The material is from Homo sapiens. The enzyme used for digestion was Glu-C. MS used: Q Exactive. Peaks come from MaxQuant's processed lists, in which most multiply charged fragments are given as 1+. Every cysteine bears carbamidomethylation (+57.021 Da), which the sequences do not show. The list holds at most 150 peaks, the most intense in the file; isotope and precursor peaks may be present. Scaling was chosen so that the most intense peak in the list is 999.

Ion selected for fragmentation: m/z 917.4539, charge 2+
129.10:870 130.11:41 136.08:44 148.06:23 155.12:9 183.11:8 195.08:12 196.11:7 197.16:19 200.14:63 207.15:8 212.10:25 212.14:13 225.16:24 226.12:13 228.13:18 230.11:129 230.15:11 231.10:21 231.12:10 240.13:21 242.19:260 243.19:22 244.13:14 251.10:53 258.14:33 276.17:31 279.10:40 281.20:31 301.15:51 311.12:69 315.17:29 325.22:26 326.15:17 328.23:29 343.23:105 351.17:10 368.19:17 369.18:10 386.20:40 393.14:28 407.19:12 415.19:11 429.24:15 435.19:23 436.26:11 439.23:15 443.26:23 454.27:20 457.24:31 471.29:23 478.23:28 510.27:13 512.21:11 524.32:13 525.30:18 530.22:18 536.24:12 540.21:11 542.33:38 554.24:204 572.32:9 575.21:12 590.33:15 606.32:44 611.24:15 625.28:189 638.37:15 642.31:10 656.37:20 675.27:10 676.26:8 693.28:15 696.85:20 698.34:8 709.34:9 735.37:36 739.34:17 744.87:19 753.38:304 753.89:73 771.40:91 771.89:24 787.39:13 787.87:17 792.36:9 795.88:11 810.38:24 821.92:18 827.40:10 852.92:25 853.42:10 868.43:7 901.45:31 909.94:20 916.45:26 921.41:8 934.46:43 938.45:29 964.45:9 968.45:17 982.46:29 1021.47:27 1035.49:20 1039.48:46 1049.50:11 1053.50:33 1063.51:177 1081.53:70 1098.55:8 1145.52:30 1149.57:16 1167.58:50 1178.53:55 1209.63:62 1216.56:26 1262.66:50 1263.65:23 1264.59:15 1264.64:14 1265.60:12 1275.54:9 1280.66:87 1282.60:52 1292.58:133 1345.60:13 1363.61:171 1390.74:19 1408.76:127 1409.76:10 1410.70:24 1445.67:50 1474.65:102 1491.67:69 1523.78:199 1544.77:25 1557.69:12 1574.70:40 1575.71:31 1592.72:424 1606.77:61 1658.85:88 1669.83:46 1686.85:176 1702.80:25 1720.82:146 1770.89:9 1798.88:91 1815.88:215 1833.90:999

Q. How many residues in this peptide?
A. It has 15 residues.

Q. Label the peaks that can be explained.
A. y_1+ +E (148.06); y_2+ +Y (311.12); y_4+ +KD (554.24); y_5+ +A (625.28); y_6+ +K (753.38); y_8+ +YF (1063.51); y_9+ +D (1178.53); y_10+ +N (1292.58); y_11+ +A (1363.61); y_12+ +Q (1491.67); y_13+ +T (1592.72); y_14+ +K (1720.82); b_2+ +LK (242.19); b_3+ +T (343.23); b_4+ +Q (471.29); b_5+ +A (542.33); b_6+ +N (656.37); b_7+ +D (771.40); b_7++ (386.20); b_8+ +Y (934.46); b_9+ +F (1081.53); b_10+ +K (1209.63); b_11+ +A (1280.66); b_12+ +K (1408.76); b_13+ +D (1523.78); b_14+ +Y (1686.85); y_4-H2O+ (536.24); y_6-H2O+ (735.37); y_10-NH3+ (1275.54); y_11-H2O+ (1345.60); y_12-NH3+ (1474.65); y_13-H2O+ (1574.70); y_14-H2O+ (1702.80); b_2-NH3+ (225.16); b_3-H2O+ (325.22); b_4-NH3+ (454.27); b_5-H2O+ (524.32); b_5-NH3+ (525.30); b_6-H2O+ (638.37); b_11-H2O+ (1262.66); b_12-H2O+ (1390.74); b_14-NH3+ (1669.83); a_14+ (1658.85); p+ (1833.90); internal-KA (200.14); internal-TQ-H2O (212.10); internal-KT-H2O (212.14); internal-TQ (230.11); internal-KT (230.15); internal-KD (244.13); internal-DY-CO (251.10); internal-FK (276.17); internal-DY (279.10); internal-TQA (301.15); internal-AKD (315.17); internal-KAK (328.23); internal-NDY (393.14); internal-KDY (407.19); internal-TQAN (415.19); internal-KTQA (429.24); internal-YFK (439.23); internal-KAKD (443.26); internal-AKDY (478.23); internal-YFKA (510.27); internal-NDYF (540.21); immonium Y (136.08); internal-TQ 13C (231.12); b_2+ 13C (243.19); b_11-H2O+ 13C (1263.65); b_12+ 13C (1409.76); y_13-H2O+ 13C (1575.71)

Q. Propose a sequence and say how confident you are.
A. LKTQANDYFKAKDYE
P(correct): 99%

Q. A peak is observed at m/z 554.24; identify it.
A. Peak m/z 554.24 -> y_4+: the last 4 residues (KDYE), charge 1+.